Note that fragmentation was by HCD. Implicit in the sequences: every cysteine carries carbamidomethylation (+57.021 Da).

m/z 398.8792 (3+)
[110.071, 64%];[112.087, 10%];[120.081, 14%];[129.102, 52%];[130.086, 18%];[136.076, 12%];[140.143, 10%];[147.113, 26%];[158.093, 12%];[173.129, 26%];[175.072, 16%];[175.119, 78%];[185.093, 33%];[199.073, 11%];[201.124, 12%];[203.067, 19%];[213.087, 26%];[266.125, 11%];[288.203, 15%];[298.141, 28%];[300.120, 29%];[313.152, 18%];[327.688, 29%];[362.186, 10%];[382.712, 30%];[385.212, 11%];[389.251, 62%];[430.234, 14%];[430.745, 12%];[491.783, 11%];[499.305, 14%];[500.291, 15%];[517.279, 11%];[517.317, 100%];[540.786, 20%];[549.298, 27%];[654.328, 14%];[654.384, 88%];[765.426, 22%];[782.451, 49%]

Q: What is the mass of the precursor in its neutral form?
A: Mass (neutral) 1193.616 Da, computed as (m/z − 1.00728) × 3.

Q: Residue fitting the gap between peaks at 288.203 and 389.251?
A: The match is threonine (T): gap 101.048, residue mass 101.048.

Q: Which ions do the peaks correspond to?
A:
175.12,y1 +R
288.20,y2 +I
389.25,y3 +T
327.69,y5++ +HQ
213.09,b2 +PD
300.12,b3 +S
158.09,y1-NH3
499.31,y4-H2O
382.71,y6-H2O++
185.09,a2
173.13,int(SL-CO)
175.07,int(DS-CO)
201.12,int(SL)
203.07,int(DS)
266.13,int(QH)
110.07,imm. H
112.09,imm. R-NH3

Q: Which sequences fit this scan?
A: PDSLQHQTIR (prob. 99%)